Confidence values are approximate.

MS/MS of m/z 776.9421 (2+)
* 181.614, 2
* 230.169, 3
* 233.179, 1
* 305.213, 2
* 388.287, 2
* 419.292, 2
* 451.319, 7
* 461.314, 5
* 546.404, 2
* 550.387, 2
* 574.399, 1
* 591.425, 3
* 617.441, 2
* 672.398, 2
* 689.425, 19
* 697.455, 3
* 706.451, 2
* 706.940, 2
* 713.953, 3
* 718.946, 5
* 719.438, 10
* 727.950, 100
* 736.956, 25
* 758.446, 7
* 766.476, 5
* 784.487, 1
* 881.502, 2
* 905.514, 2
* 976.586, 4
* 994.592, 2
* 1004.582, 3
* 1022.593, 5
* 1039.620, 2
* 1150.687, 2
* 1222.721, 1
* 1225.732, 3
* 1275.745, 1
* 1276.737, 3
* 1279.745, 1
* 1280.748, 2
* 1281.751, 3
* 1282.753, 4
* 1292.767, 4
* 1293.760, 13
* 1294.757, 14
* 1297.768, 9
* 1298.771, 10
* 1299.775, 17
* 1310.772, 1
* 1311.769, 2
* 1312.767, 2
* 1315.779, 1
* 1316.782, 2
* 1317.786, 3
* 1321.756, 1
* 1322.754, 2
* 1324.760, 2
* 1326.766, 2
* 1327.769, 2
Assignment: (tmtpro)-RIDS(ph)FVK(tmtpro) [0.99]
Theoretical neutral mass: 1551.8671 Da; Error: +1.6 ppm; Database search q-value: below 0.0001; Protein: Inactive rhomboid protein 1 (RHBDF1, Q96CC6); Order not fixed by the main ion series: none
Fragment assignments: 305.213 is tag ion | 451.319 is y1 | 461.314 is b1 | 546.404 is a2 | 550.387 is y2 | 574.399 is b2 | 672.398 is b3-NH3 | 689.425 is b3 | 697.455 is y3 | 727.950 is parent-H3PO4++ | 758.446 is b4-H3PO4 | 766.476 is y4-H3PO4 | 881.502 is y5-H3PO4 | 905.514 is b5-H3PO4 | 994.592 is y6-H3PO4 | 1004.582 is b6-H3PO4

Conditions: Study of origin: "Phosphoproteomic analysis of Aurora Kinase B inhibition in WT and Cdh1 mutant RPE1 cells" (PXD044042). Material from Homo sapiens was analysed. Urea lysis, reduction/alkylation, LysC/trypsin digestion, TMT16 labelling, pooling, Fe-NTA phosphopeptide enrichment, StageTip desalting; hrMS2 on Orbitrap Eclipse (flow-through fractionated by basic reverse phase for RTS-SPS-MS3). Sample details: strain: RPE1; material: cells; tmt mix: wild type and Cdh1 mutant, barasertib and untreated. The sample was digested using trypsin. MS/MS on Orbitrap Eclipse, fragmentation by HCD.